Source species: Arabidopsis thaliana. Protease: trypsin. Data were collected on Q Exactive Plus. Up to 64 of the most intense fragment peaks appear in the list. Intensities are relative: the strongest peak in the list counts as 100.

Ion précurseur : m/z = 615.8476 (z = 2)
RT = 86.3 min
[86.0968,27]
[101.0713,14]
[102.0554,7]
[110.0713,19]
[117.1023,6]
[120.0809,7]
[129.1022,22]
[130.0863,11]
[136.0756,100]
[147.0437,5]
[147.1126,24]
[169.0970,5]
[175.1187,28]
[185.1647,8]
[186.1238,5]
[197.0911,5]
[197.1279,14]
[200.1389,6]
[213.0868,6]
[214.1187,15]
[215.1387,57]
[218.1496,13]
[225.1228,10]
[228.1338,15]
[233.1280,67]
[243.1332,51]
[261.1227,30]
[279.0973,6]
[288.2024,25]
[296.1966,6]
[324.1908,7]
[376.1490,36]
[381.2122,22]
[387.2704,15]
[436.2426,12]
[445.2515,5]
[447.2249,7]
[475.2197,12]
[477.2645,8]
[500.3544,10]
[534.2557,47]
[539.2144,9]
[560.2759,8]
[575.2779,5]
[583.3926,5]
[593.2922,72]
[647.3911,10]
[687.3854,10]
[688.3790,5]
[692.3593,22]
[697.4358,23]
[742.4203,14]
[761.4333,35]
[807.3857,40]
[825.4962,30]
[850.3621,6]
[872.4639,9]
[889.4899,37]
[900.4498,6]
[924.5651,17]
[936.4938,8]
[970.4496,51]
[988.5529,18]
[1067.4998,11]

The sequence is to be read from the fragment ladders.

The precursor appears at m/z 615.8476 with charge 2+; its neutral mass is 1229.681 Da.

The y-ion series, read from the C-terminus, with a start of 19.018 (water plus a proton):
y1 175.1187: +156.1009 = R
y2 288.2024: +113.0837 = L/I
y3 387.2704: +99.0680 = V
y4 500.3544: +113.0840 = L/I
y5 647.3911: +147.0367 = M(+15.99)
y6 761.4333: +114.0422 = N
y7 889.4899: +128.0566 = Q
y8 988.5529: +99.0630 = V
Step from the last y ion to MH+: 242.14 = a gap that may be E + L/I, or K + N (this step gives no order)

That gives (242.14 Da)VQNM[+15.9949]LVLR; these steps do not settle the rest. I and L are not distinguished.

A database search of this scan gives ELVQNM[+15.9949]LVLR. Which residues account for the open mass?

242.14 = EL (calculated 242.127)
The peptide's calculated mass is 1229.680 Da.

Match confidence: 0.99
Labelled peaks: 86.0968 (immonium L/I), 101.0713 (immonium Q), 102.0554 (a1), 175.1187 (y1), 215.1387 (a2), 225.1228 (b2-H2O), 243.1332 (b2), 288.2024 (y2), 324.1908 (b3-H2O), 387.2704 (y3), 445.2515 (y7++), 500.3544 (y4), 583.3926 (y5-CH4SO), 647.3911 (y5), 697.4358 (y6-CH4SO), 761.4333 (y6), 825.4962 (y7-CH4SO), 872.4639 (y7-NH3), 889.4899 (y7), 924.5651 (y8-CH4SO), 988.5529 (y8)